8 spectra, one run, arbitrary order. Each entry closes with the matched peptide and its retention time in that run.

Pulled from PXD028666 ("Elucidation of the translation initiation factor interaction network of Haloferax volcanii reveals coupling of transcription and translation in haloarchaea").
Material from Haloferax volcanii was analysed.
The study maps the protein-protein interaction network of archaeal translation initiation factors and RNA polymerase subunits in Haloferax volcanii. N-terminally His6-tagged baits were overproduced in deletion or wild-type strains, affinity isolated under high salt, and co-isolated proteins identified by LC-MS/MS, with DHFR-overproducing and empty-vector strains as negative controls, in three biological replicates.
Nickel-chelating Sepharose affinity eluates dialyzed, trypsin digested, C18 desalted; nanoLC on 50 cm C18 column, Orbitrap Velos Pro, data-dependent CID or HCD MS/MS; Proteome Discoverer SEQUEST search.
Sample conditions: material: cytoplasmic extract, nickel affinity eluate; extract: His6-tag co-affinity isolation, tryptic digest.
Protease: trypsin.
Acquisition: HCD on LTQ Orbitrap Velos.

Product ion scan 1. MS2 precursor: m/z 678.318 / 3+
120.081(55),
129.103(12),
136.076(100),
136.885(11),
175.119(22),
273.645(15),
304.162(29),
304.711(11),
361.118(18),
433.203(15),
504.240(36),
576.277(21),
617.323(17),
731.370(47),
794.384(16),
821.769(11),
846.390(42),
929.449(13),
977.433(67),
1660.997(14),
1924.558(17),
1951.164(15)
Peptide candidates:
- GKGGFEFAYVMDNLAEER - 0.99
Matched peaks:
120.081(55) = imm(F),
129.103(12) = none,
136.076(100) = imm(Y),
136.885(11) = none,
175.119(22) = y1+,
273.645(15) = none,
304.162(29) = y2+,
304.711(11) = none,
361.118(18) = int MDN,
433.203(15) = y3+,
504.240(36) = y4+,
576.277(21) = b6+,
617.323(17) = y5+,
731.370(47) = y6+,
794.384(16) = b8+,
821.769(11) = none,
846.390(42) = y7+,
929.449(13) = none,
977.433(67) = y8+,
1660.997(14) = none,
1924.558(17) = none,
1951.164(15) = none
tR = 111.6 min

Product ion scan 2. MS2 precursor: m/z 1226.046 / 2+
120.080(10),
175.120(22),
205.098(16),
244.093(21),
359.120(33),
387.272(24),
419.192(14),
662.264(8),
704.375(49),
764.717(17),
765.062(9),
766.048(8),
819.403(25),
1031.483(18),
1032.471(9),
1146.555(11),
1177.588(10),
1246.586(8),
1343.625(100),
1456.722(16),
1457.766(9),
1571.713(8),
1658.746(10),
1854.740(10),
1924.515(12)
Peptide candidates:
- FGVDQDMSDIPSGAPDDAMDLVR - 0.99
Matched peaks:
120.080(10) = imm(F),
175.120(22) = y1+,
205.098(16) = b2+,
244.093(21) = int DQ,
359.120(33) = int DQD,
387.272(24) = y3+,
419.192(14) = b4+,
662.264(8) = none,
704.375(49) = y6+,
764.717(17) = none,
765.062(9) = none,
766.048(8) = none,
819.403(25) = y7+,
1031.483(18) = y9+,
1032.471(9) = none,
1146.555(11) = none,
1177.588(10) = none,
1246.586(8) = y12+,
1343.625(100) = y13+,
1456.722(16) = y14+,
1457.766(9) = none,
1571.713(8) = none,
1658.746(10) = none,
1854.740(10) = none,
1924.515(12) = none
tR = 114.9 min

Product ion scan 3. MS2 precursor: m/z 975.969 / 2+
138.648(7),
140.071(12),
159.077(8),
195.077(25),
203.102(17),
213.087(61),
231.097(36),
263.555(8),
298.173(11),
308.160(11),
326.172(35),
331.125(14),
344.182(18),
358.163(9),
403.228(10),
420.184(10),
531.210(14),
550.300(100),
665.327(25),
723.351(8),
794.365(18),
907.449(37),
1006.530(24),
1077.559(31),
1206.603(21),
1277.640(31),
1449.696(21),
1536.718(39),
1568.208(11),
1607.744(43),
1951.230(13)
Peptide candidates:
- ETIASGDAEAVLEDLRDF - 0.99
Matched peaks:
138.648(7) = none,
140.071(12) = none,
159.077(8) = int AS,
195.077(25) = none,
203.102(17) = a2+,
213.087(61) = b2-H2O+,
231.097(36) = b2+,
263.555(8) = none,
298.173(11) = none,
308.160(11) = none,
326.172(35) = b3-H2O+,
331.125(14) = int ASGD,
344.182(18) = b3+,
358.163(9) = int LED,
403.228(10) = none,
420.184(10) = y3-NH3+,
531.210(14) = none,
550.300(100) = y4+,
665.327(25) = y5+,
723.351(8) = none,
794.365(18) = y6+,
907.449(37) = y7+,
1006.530(24) = y8+,
1077.559(31) = y9+,
1206.603(21) = y10+,
1277.640(31) = y11+,
1449.696(21) = y13+,
1536.718(39) = y14+,
1568.208(11) = none,
1607.744(43) = y15+,
1951.230(13) = none
tR = 129.6 min

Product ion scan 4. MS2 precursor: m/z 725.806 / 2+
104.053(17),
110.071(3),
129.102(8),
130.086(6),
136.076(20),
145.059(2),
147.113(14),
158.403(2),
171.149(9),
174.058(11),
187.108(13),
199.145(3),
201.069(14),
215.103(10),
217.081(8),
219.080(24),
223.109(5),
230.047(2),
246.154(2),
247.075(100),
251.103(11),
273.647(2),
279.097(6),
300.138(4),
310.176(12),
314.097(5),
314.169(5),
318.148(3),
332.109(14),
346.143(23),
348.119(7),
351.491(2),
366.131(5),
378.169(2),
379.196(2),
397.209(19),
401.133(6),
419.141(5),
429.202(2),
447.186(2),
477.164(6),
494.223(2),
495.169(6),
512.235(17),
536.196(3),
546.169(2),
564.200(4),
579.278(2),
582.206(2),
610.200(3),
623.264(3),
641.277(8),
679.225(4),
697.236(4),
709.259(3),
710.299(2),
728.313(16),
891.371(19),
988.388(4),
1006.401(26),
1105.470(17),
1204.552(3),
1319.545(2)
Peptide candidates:
- MDVVDYSEDSYK - 0.99
Matched peaks:
104.053(17) = imm(M),
110.071(3) = none,
129.102(8) = y1-H2O+,
130.086(6) = y1-NH3+,
136.076(20) = imm(Y),
145.059(2) = none,
147.113(14) = y1+,
158.403(2) = none,
171.149(9) = int VV-CO,
174.058(11) = none,
187.108(13) = int DV-CO,
199.145(3) = int VV,
201.069(14) = none,
215.103(10) = int DV,
217.081(8) = int SE,
219.080(24) = a2+,
223.109(5) = int YS-CO,
230.047(2) = none,
246.154(2) = none,
247.075(100) = b2+,
251.103(11) = int YS,
273.647(2) = none,
279.097(6) = int DY,
300.138(4) = none,
310.176(12) = y2+,
314.097(5) = int SED-H2O,
314.169(5) = int DVV,
318.148(3) = a3+,
332.109(14) = int SED,
346.143(23) = b3+,
348.119(7) = int DYS-H2O,
351.491(2) = none,
366.131(5) = int DYS,
378.169(2) = int VDY,
379.196(2) = y3-H2O+,
397.209(19) = y3+,
401.133(6) = none,
419.141(5) = int SEDS,
429.202(2) = int DVVD,
447.186(2) = none,
477.164(6) = none,
494.223(2) = y4-H2O+,
495.169(6) = int DYSE,
512.235(17) = y4+,
536.196(3) = none,
546.169(2) = none,
564.200(4) = none,
579.278(2) = none,
582.206(2) = none,
610.200(3) = none,
623.264(3) = y5-H2O+,
641.277(8) = y5+,
679.225(4) = none,
697.236(4) = none,
709.259(3) = none,
710.299(2) = y6-H2O+,
728.313(16) = y6+,
891.371(19) = y7+,
988.388(4) = y8-H2O+,
1006.401(26) = y8+,
1105.470(17) = y9+,
1204.552(3) = none,
1319.545(2) = none
tR = 59.1 min

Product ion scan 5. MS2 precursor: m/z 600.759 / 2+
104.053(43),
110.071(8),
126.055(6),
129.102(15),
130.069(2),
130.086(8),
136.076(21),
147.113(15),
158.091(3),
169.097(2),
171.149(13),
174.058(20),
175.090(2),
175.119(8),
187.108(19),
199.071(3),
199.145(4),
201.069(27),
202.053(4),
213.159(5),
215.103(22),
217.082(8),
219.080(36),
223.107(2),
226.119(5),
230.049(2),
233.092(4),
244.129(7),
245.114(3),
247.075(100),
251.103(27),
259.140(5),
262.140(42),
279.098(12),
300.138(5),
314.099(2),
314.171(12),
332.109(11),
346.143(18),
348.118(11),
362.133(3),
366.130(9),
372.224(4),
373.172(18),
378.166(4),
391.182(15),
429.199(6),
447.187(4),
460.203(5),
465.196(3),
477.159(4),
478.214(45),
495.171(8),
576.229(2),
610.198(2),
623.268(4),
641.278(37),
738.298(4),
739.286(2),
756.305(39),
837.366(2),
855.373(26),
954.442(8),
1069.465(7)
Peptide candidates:
- MDVVDYSEDK - 0.99
Matched peaks:
104.053(43) = imm(M),
110.071(8) = none,
126.055(6) = none,
129.102(15) = y1-H2O+,
130.069(2) = none,
130.086(8) = y1-NH3+,
136.076(21) = imm(Y),
147.113(15) = y1+,
158.091(3) = none,
169.097(2) = none,
171.149(13) = int VV-CO,
174.058(20) = none,
175.090(2) = none,
175.119(8) = none,
187.108(19) = int DV-CO,
199.071(3) = int SE-H2O,
199.145(4) = int VV,
201.069(27) = none,
202.053(4) = none,
213.159(5) = none,
215.103(22) = int DV,
217.082(8) = int SE,
219.080(36) = a2+,
223.107(2) = int YS-CO,
226.119(5) = none,
230.049(2) = none,
233.092(4) = int YS-H2O,
244.129(7) = y2-H2O+,
245.114(3) = y2-NH3+,
247.075(100) = b2+,
251.103(27) = int YS,
259.140(5) = none,
262.140(42) = y2+,
279.098(12) = int DY,
300.138(5) = none,
314.099(2) = int SED-H2O,
314.171(12) = int DVV,
332.109(11) = int SED,
346.143(18) = b3+,
348.118(11) = int DYS-H2O,
362.133(3) = none,
366.130(9) = int DYS,
372.224(4) = none,
373.172(18) = y3-H2O+,
378.166(4) = int VDY,
391.182(15) = y3+,
429.199(6) = int DVVD,
447.187(4) = none,
460.203(5) = y4-H2O+,
465.196(3) = int VDYS,
477.159(4) = none,
478.214(45) = y4+,
495.171(8) = int DYSE,
576.229(2) = none,
610.198(2) = none,
623.268(4) = y5-H2O+,
641.278(37) = y5+,
738.298(4) = y6-H2O+,
739.286(2) = none,
756.305(39) = y6+,
837.366(2) = y7-H2O+,
855.373(26) = y7+,
954.442(8) = y8+,
1069.465(7) = y9+
tR = 47.6 min

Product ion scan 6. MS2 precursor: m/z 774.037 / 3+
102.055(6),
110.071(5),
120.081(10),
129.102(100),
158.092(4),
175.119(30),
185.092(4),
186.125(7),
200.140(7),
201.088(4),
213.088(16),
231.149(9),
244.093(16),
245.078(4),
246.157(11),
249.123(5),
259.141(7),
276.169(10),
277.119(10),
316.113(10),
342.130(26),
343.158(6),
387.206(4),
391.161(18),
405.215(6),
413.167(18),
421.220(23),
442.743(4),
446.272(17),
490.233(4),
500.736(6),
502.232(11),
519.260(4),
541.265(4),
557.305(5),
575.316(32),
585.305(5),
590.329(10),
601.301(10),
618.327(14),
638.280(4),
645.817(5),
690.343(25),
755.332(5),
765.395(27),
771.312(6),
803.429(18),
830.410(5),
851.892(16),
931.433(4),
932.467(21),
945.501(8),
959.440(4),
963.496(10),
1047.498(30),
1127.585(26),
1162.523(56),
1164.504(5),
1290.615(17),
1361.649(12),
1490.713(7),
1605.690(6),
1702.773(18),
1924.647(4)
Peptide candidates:
- KFENVPDEAKDDELDEAVTR - 0.99
Matched peaks:
102.055(6) = imm(E),
110.071(5) = none,
120.081(10) = imm(F),
129.102(100) = none,
158.092(4) = y1-NH3+,
175.119(30) = y1+,
185.092(4) = int PD-CO,
186.125(7) = none,
200.140(7) = int AK,
201.088(4) = int EA,
213.088(16) = int PD,
231.149(9) = none,
244.093(16) = int EN,
245.078(4) = int DE,
246.157(11) = none,
249.123(5) = int FE-CO,
259.141(7) = b2-NH3+,
276.169(10) = b2+,
277.119(10) = int FE,
316.113(10) = int DEA,
342.130(26) = int PDE,
343.158(6) = none,
387.206(4) = b3-H2O+,
391.161(18) = int FEN,
405.215(6) = b3+,
413.167(18) = int PDEA,
421.220(23) = none,
442.743(4) = none,
446.272(17) = y4+,
490.233(4) = int FENV,
500.736(6) = none,
502.232(11) = b4-NH3+,
519.260(4) = b4+,
541.265(4) = int PDEAK,
557.305(5) = y5-H2O+,
575.316(32) = y5+,
585.305(5) = none,
590.329(10) = a5+,
601.301(10) = b5-NH3+,
618.327(14) = b5+,
638.280(4) = none,
645.817(5) = y11++,
690.343(25) = y6+,
755.332(5) = none,
765.395(27) = none,
771.312(6) = none,
803.429(18) = y7+,
830.410(5) = b7+,
851.892(16) = y15++,
931.433(4) = none,
932.467(21) = y8+,
945.501(8) = none,
959.440(4) = b8+,
963.496(10) = none,
1047.498(30) = y9+,
1127.585(26) = none,
1162.523(56) = y10+,
1164.504(5) = none,
1290.615(17) = y11+,
1361.649(12) = y12+,
1490.713(7) = y13+,
1605.690(6) = none,
1702.773(18) = y15+,
1924.647(4) = none
tR = 55.1 min

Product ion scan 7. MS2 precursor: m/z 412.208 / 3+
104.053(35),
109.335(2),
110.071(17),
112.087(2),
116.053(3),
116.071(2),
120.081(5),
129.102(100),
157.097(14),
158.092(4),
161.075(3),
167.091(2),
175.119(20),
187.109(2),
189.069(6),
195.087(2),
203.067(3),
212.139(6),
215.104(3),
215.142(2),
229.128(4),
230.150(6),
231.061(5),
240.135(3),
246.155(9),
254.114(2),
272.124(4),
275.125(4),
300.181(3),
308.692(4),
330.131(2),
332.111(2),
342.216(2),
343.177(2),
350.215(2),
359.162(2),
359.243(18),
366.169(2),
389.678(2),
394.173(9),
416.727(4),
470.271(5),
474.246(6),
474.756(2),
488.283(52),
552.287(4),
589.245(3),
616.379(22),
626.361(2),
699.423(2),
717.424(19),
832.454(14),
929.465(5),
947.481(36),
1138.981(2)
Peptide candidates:
- MGVDDTKELAR - 0.99
Matched peaks:
104.053(35) = imm(M),
109.335(2) = none,
110.071(17) = none,
112.087(2) = imm(R-NH3),
116.053(3) = none,
116.071(2) = none,
120.081(5) = none,
129.102(100) = int GV-CO,
157.097(14) = int GV,
158.092(4) = y1-NH3+,
161.075(3) = a2+,
167.091(2) = none,
175.119(20) = y1+,
187.109(2) = int VD-CO,
189.069(6) = b2+,
195.087(2) = none,
203.067(3) = int DD-CO,
212.139(6) = int TK-H2O,
215.104(3) = int VD,
215.142(2) = none,
229.128(4) = y2-NH3+,
230.150(6) = int TK,
231.061(5) = int DD,
240.135(3) = none,
246.155(9) = y2+,
254.114(2) = none,
272.124(4) = int GVD,
275.125(4) = none,
300.181(3) = y5-NH3++,
308.692(4) = y5++,
330.131(2) = int VDD,
332.111(2) = int DDT,
342.216(2) = y3-NH3+,
343.177(2) = none,
350.215(2) = y6-H2O++,
359.162(2) = none,
359.243(18) = y3+,
366.169(2) = none,
389.678(2) = none,
394.173(9) = none,
416.727(4) = y7++,
470.271(5) = y4-H2O+,
474.246(6) = y8++,
474.756(2) = none,
488.283(52) = y4+,
552.287(4) = y10++,
589.245(3) = none,
616.379(22) = y5+,
626.361(2) = none,
699.423(2) = y6-H2O+,
717.424(19) = y6+,
832.454(14) = y7+,
929.465(5) = y8-H2O+,
947.481(36) = y8+,
1138.981(2) = none
tR = 36.5 min

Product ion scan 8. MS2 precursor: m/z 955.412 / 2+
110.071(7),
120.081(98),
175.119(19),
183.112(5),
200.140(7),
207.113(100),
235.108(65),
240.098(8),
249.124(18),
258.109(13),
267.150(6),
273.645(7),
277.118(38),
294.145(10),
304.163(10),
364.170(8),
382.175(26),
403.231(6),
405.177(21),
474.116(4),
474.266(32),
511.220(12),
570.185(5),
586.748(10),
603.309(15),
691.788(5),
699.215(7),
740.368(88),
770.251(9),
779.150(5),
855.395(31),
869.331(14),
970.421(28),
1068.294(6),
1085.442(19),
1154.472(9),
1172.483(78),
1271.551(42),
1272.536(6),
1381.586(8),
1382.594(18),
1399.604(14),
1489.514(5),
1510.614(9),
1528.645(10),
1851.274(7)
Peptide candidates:
- SFFEQVSDDDHEAVER - 0.99
Matched peaks:
110.071(7) = imm(H),
120.081(98) = imm(F),
175.119(19) = y1+,
183.112(5) = none,
200.140(7) = none,
207.113(100) = a2+,
235.108(65) = b2+,
240.098(8) = int EQ-H2O,
249.124(18) = int FE-CO,
258.109(13) = int EQ,
267.150(6) = none,
273.645(7) = none,
277.118(38) = int FE,
294.145(10) = none,
304.163(10) = y2+,
364.170(8) = b3-H2O+,
382.175(26) = b3+,
403.231(6) = y3+,
405.177(21) = int FEQ,
474.116(4) = none,
474.266(32) = y4+,
511.220(12) = b4+,
570.185(5) = none,
586.748(10) = y10++,
603.309(15) = y5+,
691.788(5) = y12-NH3++,
699.215(7) = none,
740.368(88) = y6+,
770.251(9) = none,
779.150(5) = none,
855.395(31) = y7+,
869.331(14) = none,
970.421(28) = y8+,
1068.294(6) = none,
1085.442(19) = y9+,
1154.472(9) = y10-H2O+,
1172.483(78) = y10+,
1271.551(42) = y11+,
1272.536(6) = none,
1381.586(8) = y12-H2O+,
1382.594(18) = y12-NH3+,
1399.604(14) = y12+,
1489.514(5) = none,
1510.614(9) = none,
1528.645(10) = y13+,
1851.274(7) = none
tR = 62.0 min